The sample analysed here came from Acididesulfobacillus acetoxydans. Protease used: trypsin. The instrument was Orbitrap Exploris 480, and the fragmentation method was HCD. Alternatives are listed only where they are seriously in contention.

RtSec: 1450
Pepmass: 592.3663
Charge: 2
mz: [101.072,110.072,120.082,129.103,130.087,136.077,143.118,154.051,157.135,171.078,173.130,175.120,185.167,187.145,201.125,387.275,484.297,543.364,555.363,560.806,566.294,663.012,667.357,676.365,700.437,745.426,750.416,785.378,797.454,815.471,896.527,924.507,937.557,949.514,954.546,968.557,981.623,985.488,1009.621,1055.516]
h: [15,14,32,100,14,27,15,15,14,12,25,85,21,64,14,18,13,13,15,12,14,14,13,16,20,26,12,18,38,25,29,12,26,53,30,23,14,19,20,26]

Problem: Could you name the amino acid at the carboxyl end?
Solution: That is arginine (R).

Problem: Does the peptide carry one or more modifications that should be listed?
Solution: Nope.

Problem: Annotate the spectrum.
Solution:
  175.120 y1
  387.275 y3
  700.437 y6
  815.471 y7
  484.297 b4
  797.454 b7
  896.527 b8
  1009.621 b9
  954.546 y8-NH3
  185.167 a2
  981.623 a9

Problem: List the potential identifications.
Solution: VLRDLAEVIR
Estimated confidence: high, 99%

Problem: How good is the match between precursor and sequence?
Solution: Theoretical m/z 592.3615; mass error +8.1 ppm.

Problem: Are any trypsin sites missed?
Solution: Yes: after R3 (1 in all).

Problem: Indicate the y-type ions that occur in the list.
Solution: y1, y3, y6 and y7.